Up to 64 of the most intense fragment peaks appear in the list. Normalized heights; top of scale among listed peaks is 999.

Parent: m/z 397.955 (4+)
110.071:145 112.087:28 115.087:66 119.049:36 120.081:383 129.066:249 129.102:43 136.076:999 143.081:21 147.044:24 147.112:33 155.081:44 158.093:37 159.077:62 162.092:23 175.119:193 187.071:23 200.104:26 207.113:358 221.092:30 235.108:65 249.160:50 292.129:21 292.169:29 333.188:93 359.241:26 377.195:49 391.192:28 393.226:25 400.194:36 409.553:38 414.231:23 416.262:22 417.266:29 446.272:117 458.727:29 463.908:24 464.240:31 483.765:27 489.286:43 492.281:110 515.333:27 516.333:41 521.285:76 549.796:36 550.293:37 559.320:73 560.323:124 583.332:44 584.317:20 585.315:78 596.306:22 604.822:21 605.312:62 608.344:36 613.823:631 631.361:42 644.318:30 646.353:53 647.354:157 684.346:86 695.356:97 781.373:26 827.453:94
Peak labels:
m/z 175.119: y1
m/z 333.188: y3
m/z 446.272: y4
m/z 583.332: y5
m/z 292.169: y5(2+)
m/z 827.453: y7
m/z 414.231: y7(2+)
m/z 492.281: y8(2+)
m/z 549.796: y9(2+)
m/z 585.315: y10(2+)
m/z 613.823: y11(2+)
m/z 409.553: y11(3+)
m/z 695.356: y12(2+)
m/z 463.908: y12(3+)
m/z 129.066: b2
m/z 200.104: b3
m/z 158.093: y1-NH3
m/z 483.765: y8-NH3(2+)
m/z 604.822: y11-H2O(2+)
m/z 605.312: y11-NH3(2+)
m/z 115.087: internal-AA-CO
m/z 143.081: internal-AA
m/z 159.077: internal-SA
m/z 187.071: internal-AD
m/z 207.113: internal-AY-CO
m/z 221.092: internal-YG
m/z 235.108: internal-AY
m/z 292.129: internal-AYG
m/z 400.194: internal-GADR
m/z 110.071: immonium H
m/z 112.087: immonium R-NH3
m/z 120.081: immonium F
m/z 136.076: immonium Y
m/z 464.240: y12(3+) isotope
m/z 550.293: y9(2+) isotope
Peptide candidates:
* GAAYGADRPFHLSAR [secure]
Mods: none
Bond coverage: 11 of 14
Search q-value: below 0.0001
Protein's organism: Homo sapiens
Observed mass: 1587.791 Da
Residues whose order the peaks leave open: G1-A2, P9-F10, S13-A14

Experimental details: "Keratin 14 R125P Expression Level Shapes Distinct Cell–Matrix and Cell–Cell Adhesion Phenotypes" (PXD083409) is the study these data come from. Organism(s): Homo sapiens. Recorded for this sample: material: integrin adhesion complexes from keratinocytes; time: 72 h culture; extract: DTBP-crosslinked integrin adhesion complex isolation, in-gel trypsin digestion. Protease used: trypsin. Spectrometer: Q Exactive HF.